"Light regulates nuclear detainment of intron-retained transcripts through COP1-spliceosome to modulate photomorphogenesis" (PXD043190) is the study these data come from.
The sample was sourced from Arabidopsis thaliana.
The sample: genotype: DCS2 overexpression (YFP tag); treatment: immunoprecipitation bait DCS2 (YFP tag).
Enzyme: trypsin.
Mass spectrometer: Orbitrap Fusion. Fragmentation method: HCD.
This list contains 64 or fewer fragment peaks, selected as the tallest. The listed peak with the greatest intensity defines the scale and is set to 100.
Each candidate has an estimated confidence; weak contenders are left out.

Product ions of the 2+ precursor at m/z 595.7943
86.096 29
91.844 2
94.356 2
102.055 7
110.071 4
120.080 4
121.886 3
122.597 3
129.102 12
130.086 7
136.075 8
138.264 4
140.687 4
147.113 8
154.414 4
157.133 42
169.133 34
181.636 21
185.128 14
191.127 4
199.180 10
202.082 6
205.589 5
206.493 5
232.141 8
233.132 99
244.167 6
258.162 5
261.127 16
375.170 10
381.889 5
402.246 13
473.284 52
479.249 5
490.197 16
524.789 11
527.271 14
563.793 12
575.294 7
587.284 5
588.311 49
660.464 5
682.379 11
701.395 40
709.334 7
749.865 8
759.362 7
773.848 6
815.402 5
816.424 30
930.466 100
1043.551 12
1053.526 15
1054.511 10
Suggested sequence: M[Oxidation]INDIDAGLGR
Match probability: 99%
Modifications: oxidation on M1 | Error: -1.7 ppm | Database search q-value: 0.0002 | Residues whose order the peaks leave open: G8-L9, G10-R11
Fragment annotation: 86.096 immonium L/I, 232.141 y2, 233.132 a2, 261.127 b2, 375.170 b3, 402.246 y4, 473.284 y5, 490.197 b4, 563.793 parent-CH4SO++, 587.284 parent-NH3++, 588.311 y6, 701.395 y7, 816.424 y8, 930.466 y9, 1043.551 y10